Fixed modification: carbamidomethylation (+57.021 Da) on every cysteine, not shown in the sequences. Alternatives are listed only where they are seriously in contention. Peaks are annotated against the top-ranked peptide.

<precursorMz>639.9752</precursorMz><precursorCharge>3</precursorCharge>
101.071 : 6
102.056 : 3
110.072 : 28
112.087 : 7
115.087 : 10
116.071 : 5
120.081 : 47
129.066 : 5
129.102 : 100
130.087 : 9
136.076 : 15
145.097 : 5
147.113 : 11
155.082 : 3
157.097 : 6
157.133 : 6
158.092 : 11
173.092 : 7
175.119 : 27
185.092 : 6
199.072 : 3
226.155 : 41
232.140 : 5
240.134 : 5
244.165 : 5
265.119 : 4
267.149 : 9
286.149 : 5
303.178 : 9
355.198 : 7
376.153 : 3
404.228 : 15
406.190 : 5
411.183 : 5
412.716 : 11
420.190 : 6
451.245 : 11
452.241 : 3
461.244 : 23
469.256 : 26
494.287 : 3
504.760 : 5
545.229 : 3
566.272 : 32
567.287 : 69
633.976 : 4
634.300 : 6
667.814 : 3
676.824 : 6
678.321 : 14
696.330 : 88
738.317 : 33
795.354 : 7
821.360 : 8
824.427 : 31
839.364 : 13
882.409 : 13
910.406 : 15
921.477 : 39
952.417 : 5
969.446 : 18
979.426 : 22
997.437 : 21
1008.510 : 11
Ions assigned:
mz,ion
696.330,y6
567.287,y5
120.081,F immonium
226.155,PK internal
921.477,y8
738.317,b6
566.272,b4
824.427,y7
175.119,y1
461.244,y8²⁺
979.426,b9-H2O
997.437,b9
969.446,a9
136.076,Y immonium
910.406,b8
404.228,y4
678.321,y6-H2O
882.409,a8
839.364,b7
1008.510,y9
158.092,y1-NH3
412.716,y7²⁺
451.245,b3
267.149,a2
303.178,y3
821.360,b7-H2O
355.198,PKE internal
112.087,R-NH3 immonium
173.092,TA internal
676.824,y13²⁺
634.300,prec-NH3³⁺
157.097,SP-CO internal
101.071,AG-CO internal
185.092,SP internal
420.190,b7²⁺
286.149,y3-NH3
411.183,b7-H2O²⁺
145.097,TA-CO internal
129.066,AG internal
504.760,y9²⁺
232.140,y2
265.119,YT internal
633.976,prec-H2O³⁺
155.082,TA-H2O internal
102.056,E immonium
452.241,y8-H2O²⁺
ID: FFRN(deam)GDTASPKEYTAGR (0.99)
Modifications: deamidation on N4
Formula: C84H124N24O28
Cleavages seen: 13 of 16
From protein: Protein disulfide-isomerase (P4HB, P07237)
Protein positions: 104-120
Measured neutral mass: 1916.904 Da
Stretches of unproven order: F1-R3, G5-D6

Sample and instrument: The specimen is from Homo sapiens. The sample: material: primary fibroblasts; treatment: interleukin 1-beta; extract: cytoplasmic fraction; method: Q Exactive, data-dependent, label-free. Digestion was done with trypsin. The method of fragmentation was HCD.